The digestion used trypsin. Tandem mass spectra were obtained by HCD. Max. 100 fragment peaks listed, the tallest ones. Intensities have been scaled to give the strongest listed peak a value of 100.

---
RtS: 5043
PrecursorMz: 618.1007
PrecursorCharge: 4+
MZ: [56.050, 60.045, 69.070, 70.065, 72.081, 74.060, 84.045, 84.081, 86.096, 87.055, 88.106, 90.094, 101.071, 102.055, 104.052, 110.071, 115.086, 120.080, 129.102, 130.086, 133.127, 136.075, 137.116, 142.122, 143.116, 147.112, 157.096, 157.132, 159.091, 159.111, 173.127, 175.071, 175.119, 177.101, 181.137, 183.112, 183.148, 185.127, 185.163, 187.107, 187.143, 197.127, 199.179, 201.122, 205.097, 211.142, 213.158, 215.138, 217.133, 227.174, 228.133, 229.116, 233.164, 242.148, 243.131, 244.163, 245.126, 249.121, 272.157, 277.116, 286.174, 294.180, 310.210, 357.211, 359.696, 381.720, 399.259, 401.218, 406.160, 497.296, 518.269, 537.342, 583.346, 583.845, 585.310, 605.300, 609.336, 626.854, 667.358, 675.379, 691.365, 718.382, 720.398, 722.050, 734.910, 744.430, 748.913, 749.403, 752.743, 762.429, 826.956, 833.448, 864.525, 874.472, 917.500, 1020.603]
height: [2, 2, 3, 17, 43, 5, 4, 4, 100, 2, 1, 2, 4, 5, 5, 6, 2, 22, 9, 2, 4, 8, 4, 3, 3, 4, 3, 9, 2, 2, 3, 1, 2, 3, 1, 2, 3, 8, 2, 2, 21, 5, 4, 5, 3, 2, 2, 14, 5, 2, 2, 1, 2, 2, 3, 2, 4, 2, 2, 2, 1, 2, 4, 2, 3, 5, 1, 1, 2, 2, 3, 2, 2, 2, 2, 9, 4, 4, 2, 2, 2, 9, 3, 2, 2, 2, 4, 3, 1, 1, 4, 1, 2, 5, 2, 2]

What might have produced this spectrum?
ITLAAFKQHLEPFVGVLSSHFK [secure, 99%]

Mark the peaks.
* 147.112 = y(1)
* 74.060 = y(1)²⁺
* 294.180 = y(2)
* 518.269 = y(4)
* 605.300 = y(5)
* 718.382 = y(6)
* 359.696 = y(6)²⁺
* 874.472 = y(8)
* 609.336 = y(11)²⁺
* 667.358 = y(17)³⁺
* 215.138 = b(2)
* 399.259 = b(4)
* 626.854 = b(11)²⁺
* 675.379 = b(12)²⁺
* 748.913 = b(13)²⁺
* 826.956 = b(15)²⁺
* 129.102 = y(1)-H2O
* 130.086 = y(1)-NH3
* 197.127 = b(2)-H2O
* 310.210 = b(3)-H2O
* 187.143 = a(2)
* 157.096 = int(VG)
* 157.132 = int(LA-CO)
* 173.127 = int(LS-CO)
* 175.071 = int(SS)
* 183.112 = int(LS-H2O)
* 185.127 = int(LA)
* 185.163 = int(VL-CO)
* 201.122 = int(LS)
* 213.158 = int(VL)
* 217.133 = int(PF-CO)
* 243.131 = int(LE)
* 245.126 = int(PF)
* 286.174 = int(TLA)
* 357.211 = int(TLAA)
* 401.218 = int(PFVG)
* 60.045 = imm(S)
* 70.065 = imm(P)
* 72.081 = imm(V)
* 84.045 = imm(E-H2O)
* 84.081 = imm(K-NH3)
* 86.096 = imm(L/I)
* 101.071 = imm(Q)
* 102.055 = imm(E)
* 110.071 = imm(H)
* 120.080 = imm(F)

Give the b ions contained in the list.
b2, b4, b11, b12, b13 and b15.